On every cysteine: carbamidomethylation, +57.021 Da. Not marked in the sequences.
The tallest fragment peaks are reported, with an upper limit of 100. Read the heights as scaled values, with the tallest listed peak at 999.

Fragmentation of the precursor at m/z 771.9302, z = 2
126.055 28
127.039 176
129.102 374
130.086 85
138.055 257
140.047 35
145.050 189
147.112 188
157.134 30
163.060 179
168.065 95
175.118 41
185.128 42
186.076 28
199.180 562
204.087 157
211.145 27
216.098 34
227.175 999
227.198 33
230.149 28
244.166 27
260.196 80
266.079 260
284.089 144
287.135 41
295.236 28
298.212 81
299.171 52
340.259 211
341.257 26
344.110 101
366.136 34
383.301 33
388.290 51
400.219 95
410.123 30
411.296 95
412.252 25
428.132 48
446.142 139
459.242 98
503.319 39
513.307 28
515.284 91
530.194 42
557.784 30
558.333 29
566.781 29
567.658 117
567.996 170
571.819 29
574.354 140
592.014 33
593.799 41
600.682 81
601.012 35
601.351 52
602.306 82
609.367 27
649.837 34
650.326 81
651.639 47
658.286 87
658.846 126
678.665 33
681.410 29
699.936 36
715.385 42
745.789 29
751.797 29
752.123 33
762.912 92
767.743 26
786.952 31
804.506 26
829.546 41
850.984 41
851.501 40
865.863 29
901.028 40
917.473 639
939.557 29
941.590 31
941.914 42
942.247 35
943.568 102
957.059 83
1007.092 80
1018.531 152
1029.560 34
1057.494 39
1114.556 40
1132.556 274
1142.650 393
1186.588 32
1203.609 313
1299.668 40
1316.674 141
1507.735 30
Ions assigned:
147.112 → y1+ +K
260.196 → y2+ +I
388.290 → y3+ +K
503.319 → y4+ +D
574.354 → y5+ +A
917.473 → y8+ +PMD
459.242 → y8++
1018.531 → y9+ +T
1132.556 → y10+ +N
566.781 → y10++
1203.609 → y11+ +A
602.306 → y11++
1316.674 → y12+ +I
658.846 → y12++
715.385 → y13++ +L
227.175 → b2+ +IL
340.259 → b3+ +I
411.296 → b4+ +A
129.102 → y1-H2O+
130.086 → y1-NH3+
1114.556 → y10-H2O+
557.784 → y10-H2O++
1186.588 → y11-NH3+
593.799 → y11-NH3++
1299.668 → y12-NH3+
649.837 → y12-H2O++
650.326 → y12-NH3++
609.367 → b6-NH3+
199.180 → a2+
383.301 → a4+
157.134 → int(IA-CO)
185.128 → int(IA)
216.098 → int(NT)
287.135 → int(ANT)
298.212 → int(LIA)
299.171 → int(IAN)
400.219 → int(IANT)
412.252 → int(LIAN)
530.194 → int(PMDAD)
658.286 → int(PMDADK)
Potential peptides:
#1 ILIANTPMDADKIK (prob. 99%)
Theoretical neutral mass: 1541.8487 Da; Error: -1.9 ppm; Share of listed intensity explained: 57%; Backbone bonds with an ion: 11 of 13; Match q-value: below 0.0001; Neutral mass: 1541.846 Da; Residues whose order the peaks leave open: P7-D9

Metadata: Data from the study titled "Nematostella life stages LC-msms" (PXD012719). Material from Nematostella vectensis was analysed. The protease used was trypsin. MS instrument: Q Exactive | fragmentation: HCD.